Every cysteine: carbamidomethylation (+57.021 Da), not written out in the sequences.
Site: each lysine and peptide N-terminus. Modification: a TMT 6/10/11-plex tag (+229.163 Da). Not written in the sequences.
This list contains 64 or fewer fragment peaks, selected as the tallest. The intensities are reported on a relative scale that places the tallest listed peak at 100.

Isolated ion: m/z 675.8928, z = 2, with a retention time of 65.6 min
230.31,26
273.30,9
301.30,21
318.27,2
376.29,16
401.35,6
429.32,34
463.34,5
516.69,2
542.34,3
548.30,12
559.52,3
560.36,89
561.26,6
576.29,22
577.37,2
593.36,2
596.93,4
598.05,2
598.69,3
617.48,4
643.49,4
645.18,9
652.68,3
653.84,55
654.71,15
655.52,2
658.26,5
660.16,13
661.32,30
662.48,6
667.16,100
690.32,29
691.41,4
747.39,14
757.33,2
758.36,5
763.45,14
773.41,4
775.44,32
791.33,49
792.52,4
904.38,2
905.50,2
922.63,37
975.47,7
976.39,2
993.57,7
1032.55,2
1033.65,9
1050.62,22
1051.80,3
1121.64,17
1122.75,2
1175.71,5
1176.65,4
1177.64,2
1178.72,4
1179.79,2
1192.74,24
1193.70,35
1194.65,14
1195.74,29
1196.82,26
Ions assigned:
- y1, 376.29
- y2, 463.34
- y3, 560.36
- y4, 661.32
- y5, 775.44
- y6, 922.63
- y7, 1050.62
- b1, 301.30
- b2, 429.32
- b3, 576.29
- b4, 690.32
- b5, 791.33
- b7, 975.47
- y3-18, 542.34
- y4-18, 643.49
- y5-17, 758.36
- y6-17, 905.50
- y7-18, 1032.55
- y7-17, 1033.65
- b5-18, 773.41
- a1, 273.30
- a2, 401.35
- a3, 548.30
- a5, 763.45
- p-18^2+, 667.16
- y3 isotope, 561.26
- b3 isotope, 577.37
- y4 isotope, 662.48
- b4 isotope, 691.41
- b5 isotope, 792.52
- b7 isotope, 976.39
- y7 isotope, 1051.80
Proposed peptide: AQFNTPSK
Match probability: 99%
Alternatives: none found
Mods: only the fixed ones
Theoretical neutral mass: 1349.7709 Da
Precursor error: +0.1 ppm
Intensity explained: 63%
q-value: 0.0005
Source protein: AP-2 complex subunit alpha-1 (PAPYR_3269, A0ABQ8USV9)
Protein positions: 38-45
Precursor neutral mass: 1349.771 Da
Stretches of unproven order: none

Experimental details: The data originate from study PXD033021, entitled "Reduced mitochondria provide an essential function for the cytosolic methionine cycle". Sample species: Paratrimastix pyriformis. Conditions of this sample: material: cells; tmt channels: differential centrifugation subcellular fractions (LOPIT). The peptides result from digestion with trypsin. Acquisition: CID on Orbitrap Fusion. Fragment masses are of low resolution, good to about 0.5 m/z.